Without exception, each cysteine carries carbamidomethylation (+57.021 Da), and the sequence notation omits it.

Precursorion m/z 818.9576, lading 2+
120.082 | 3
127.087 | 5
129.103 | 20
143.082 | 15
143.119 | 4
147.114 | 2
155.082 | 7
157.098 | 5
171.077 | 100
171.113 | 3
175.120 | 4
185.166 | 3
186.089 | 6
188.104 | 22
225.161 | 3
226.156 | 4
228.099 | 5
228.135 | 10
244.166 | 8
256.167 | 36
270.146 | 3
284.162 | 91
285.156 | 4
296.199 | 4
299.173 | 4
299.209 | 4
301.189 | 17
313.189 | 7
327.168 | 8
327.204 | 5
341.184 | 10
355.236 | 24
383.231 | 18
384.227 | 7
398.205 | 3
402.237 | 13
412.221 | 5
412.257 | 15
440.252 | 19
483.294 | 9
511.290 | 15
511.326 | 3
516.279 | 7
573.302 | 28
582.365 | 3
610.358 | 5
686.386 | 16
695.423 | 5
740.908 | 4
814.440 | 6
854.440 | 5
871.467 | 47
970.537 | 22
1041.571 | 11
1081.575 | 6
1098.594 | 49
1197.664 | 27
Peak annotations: 147.114: y1; 244.166: y2; 301.189: y3; 402.237: y4; 516.279: y5; 573.302: y6; 686.386: y7; 814.440: y8; 871.467: y9; 970.537: y10; 1041.571: y11; 1098.594: y12; 1197.664: y13; 740.908: y16++; 157.098: b2; 270.146: b3; 327.168: b4; 440.252: b5; 226.156: y2-H2O; 284.162: y3-NH3; 384.227: y4-H2O; 854.440: y9-NH3; 1081.575: y12-NH3; 129.103: a2; 299.173: a4; 412.257: a5; 127.087: GP-CO internal; 143.082: P[+15.9949]G-CO internal; 143.119: GI-CO internal; 155.082: GP internal; 171.077: P[+15.9949]G internal; 171.113: GI internal; 186.089: GQ internal; 228.135: VGA internal; 285.156: VGQ internal; 327.204: GIVG internal; 383.231: VP[+15.9949]GI internal; 511.290: P[+15.9949]GIVGA internal
Peptide call: GVP[+15.9949]GIVGAVGQIGNTGPK
Confidence: strong, 90%
Modified residues: oxidation on P3
Calculated monoisotopic mass: 1635.8944 Da
Precursor error: +3.8 ppm
Intensity explained: 80%
Bond coverage: 16 of 17
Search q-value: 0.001
Taxon: Homo sapiens

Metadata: The sample material stems from Homo sapiens. The proteins were cleaved with trypsin. What were the spectra measured on? Q Exactive.